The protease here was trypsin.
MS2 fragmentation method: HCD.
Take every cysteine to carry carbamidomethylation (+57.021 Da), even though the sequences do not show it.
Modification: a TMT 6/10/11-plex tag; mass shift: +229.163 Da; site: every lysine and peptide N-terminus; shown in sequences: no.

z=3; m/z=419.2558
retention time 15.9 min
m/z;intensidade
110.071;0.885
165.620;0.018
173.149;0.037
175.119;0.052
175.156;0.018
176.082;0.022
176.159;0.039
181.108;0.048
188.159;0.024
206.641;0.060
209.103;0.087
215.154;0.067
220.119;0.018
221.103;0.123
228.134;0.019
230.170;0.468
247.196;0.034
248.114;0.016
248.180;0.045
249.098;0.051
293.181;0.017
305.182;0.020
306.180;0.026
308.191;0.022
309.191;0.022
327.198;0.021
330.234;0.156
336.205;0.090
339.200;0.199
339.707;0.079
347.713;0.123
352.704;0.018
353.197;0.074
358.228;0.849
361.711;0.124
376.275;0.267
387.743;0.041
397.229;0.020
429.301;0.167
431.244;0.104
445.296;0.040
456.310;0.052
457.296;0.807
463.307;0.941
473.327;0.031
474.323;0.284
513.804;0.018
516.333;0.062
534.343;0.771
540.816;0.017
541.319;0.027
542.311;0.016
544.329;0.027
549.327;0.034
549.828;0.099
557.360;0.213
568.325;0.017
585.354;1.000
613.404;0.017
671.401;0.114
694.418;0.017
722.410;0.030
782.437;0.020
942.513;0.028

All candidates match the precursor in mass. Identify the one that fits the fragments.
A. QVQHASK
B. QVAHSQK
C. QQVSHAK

A, QVQHASK. Ion types: b and y; matched: 11 for A, 3 for B and 5 for C.

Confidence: near certain, 99%
Matched peaks:
110.071 H immonium
181.108 int HA-CO
209.103 int HA
228.134 int VQ
230.170 intact tag
327.198 y4-H2O 2+
330.234 a1
336.205 y4 2+
352.704 b4-H2O 2+
353.197 b4-NH3 2+
358.228 b1
361.711 b4 2+
376.275 y1
397.229 b5 2+
429.301 a2
445.296 y2-H2O
457.296 b2
463.307 y2
516.333 y3-H2O
534.343 y3
557.360 a3
568.325 b3-NH3
585.354 b3
671.401 y4
694.418 a4
722.410 b4
782.437 y5-NH3